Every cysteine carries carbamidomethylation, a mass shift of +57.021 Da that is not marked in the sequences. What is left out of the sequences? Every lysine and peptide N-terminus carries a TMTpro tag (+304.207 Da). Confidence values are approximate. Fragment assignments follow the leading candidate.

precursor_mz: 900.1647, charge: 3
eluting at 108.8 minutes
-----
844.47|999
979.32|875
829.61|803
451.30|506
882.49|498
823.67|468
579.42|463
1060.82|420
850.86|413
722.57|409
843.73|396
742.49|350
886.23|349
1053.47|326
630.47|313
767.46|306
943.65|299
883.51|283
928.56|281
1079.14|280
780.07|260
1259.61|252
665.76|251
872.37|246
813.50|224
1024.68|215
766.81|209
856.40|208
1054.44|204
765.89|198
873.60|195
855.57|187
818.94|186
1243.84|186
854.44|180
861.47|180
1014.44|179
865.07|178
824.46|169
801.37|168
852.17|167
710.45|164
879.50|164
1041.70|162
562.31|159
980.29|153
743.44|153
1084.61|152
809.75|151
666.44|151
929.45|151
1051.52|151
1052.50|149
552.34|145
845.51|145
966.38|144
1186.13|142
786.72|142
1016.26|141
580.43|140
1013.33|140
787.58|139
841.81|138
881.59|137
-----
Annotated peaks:
  451.30 y1+ +K
  579.42 y2+ +Q
  742.49 y3+ +Y
  813.50 y4+ +A
  928.56 y5+ +D
  1041.70 y6+ +I
  722.57 b10++
  780.07 b11++ +D
  829.61 b12++ +V
  886.23 b13++ +I
  943.65 b14++ +D
  979.32 b15++ +A
  1060.82 b16++ +Y
  580.43 y2+ M+1
  743.44 y3+ M+1
  929.45 y5+ M+1
Suggested sequence: ELEENLNIAIDVIDAYQK (0.90)
Monoisotopic mass: 2697.4722 Da; Precursor mass error: +0.0 ppm; Intensity explained: 35%; Residues the ladder does not order: E1-I10

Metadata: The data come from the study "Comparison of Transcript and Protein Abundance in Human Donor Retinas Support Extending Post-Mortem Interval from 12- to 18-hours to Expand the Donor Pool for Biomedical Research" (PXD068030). Sample origin: Homo sapiens. Digestion protease: trypsin. Fragment spectra were generated by CID and measured on Orbitrap Eclipse. MS2 resolution: low (0.5 m/z tolerance).